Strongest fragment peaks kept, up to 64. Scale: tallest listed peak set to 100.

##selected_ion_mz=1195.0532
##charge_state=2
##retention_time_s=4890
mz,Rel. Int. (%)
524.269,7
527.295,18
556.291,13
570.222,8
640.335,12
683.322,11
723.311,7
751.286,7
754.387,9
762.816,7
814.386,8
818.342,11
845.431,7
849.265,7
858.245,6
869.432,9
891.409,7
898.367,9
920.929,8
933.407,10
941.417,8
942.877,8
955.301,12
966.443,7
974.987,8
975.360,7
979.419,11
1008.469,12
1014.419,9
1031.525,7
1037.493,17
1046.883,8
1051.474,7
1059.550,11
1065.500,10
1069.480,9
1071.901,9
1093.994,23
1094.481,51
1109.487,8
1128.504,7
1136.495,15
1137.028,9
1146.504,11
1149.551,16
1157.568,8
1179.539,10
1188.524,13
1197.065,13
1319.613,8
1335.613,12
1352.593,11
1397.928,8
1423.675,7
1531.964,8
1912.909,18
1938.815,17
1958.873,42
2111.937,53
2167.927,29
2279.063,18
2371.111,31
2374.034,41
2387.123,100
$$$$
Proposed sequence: LNVAGAGGGGDSGGGPGAATDGNFTAGLA - tentative, 60%
Neutral mass: 2388.092 Da
Identified fragments: {"b8": 640.34, "b10": 754.39, "y10": 966.44, "y11": 1037.49, "b15-H2O": 1109.49, "y15": 1319.61, "b18-NH3": 1335.61, "b18": 1352.59, "b19": 1423.68, "b26-H2O": 2111.94}

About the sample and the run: Biological source: Homo sapiens. Biopsies lysed in HEN buffer with NBF-Cl; persulfidated proteins enriched (dimedone-based switch) or total proteome after methanol/chloroform precipitation; trypsin digestion, HLB desalting; nanoLC C18 gradient, timsTOF Pro 2 PASEF DDA; PEAKS Online. The sample: material: esophageal biopsy. Protease used: trypsin. MS used: timsTOF Pro 2.